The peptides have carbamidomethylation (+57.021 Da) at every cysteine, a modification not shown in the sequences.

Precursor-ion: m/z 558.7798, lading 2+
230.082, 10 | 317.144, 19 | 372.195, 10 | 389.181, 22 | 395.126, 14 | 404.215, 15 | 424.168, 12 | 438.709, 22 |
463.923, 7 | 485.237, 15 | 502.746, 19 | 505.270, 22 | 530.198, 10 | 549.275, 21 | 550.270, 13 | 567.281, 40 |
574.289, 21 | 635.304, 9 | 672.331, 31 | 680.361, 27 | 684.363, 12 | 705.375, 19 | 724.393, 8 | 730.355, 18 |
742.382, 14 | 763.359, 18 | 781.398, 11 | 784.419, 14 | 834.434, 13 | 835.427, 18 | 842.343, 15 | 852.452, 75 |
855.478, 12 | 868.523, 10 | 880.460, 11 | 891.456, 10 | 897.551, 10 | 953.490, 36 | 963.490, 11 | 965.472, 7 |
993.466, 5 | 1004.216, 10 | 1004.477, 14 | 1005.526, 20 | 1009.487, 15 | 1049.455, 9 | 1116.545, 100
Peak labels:
y(4): 404.22
y(5) +Y: 567.28
y(6) +I: 680.36
y(7) +T: 781.40
y(8) +A: 852.45
y(9) +T: 953.49
y(5)-H2O: 549.28
y(8)-H2O: 834.43
y(8)-NH3: 835.43
precursor-NH3 2+: 550.27
Candidates:
- YTATIYADAK (confidence 99%)
Elemental formula: C51H77N11O17
Calculated mass: 1115.5499 Da
Intensity explained: 31%
Precursor neutral mass: 1115.545 Da
Order not shown by the fragments: A7-K10

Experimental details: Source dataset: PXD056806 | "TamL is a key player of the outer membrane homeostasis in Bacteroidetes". Biological source: Flavobacterium johnsoniae. Experimental condition: medium: CYE medium. Digestion of the proteins employed trypsin. The data come from timsTOF Pro.